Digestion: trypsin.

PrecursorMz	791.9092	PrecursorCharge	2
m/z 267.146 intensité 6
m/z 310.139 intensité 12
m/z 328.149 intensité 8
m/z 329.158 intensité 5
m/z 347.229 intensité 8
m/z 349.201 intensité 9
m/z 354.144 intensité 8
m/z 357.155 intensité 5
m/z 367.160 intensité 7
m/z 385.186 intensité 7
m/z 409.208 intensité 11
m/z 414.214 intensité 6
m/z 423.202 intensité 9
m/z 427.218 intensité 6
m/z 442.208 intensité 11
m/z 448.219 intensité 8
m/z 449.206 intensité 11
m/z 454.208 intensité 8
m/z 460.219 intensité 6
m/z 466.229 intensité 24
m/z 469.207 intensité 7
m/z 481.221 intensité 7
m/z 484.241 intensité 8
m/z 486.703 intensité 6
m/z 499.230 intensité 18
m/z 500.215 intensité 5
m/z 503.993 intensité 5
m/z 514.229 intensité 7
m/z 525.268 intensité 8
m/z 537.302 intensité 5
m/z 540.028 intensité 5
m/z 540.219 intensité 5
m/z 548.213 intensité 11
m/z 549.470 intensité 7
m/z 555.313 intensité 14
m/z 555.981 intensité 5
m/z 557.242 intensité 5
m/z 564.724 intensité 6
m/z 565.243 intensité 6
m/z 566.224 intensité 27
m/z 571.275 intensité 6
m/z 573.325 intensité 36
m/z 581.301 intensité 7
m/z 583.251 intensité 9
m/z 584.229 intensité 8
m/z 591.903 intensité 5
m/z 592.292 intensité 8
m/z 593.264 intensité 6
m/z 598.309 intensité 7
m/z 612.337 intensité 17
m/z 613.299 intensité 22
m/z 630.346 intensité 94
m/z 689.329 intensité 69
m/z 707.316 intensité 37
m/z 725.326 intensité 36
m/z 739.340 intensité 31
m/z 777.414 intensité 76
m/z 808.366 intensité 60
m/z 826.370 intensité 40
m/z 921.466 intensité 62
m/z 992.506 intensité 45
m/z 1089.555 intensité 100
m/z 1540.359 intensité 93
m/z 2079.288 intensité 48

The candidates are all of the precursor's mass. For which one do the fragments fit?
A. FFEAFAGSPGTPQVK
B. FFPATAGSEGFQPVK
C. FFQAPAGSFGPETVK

Candidate C: FFQAPAGSFGPETVK. Compare the matched b and y ions: 0 for A, 0 for B and 8 for C.

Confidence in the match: 90%
Interpreted peaks: 267.15 (a2), 310.14 (int PET-H2O), 328.15 (int PET), 347.23 (y3), 423.20 (b3), 427.22 (int PETV), 460.22 (int PAGSF), 555.31 (y5-H2O), 573.33 (y5), 612.34 (y6-H2O), 630.35 (y6), 777.41 (y7), 921.47 (y9), 992.51 (y10), 1089.56 (y11)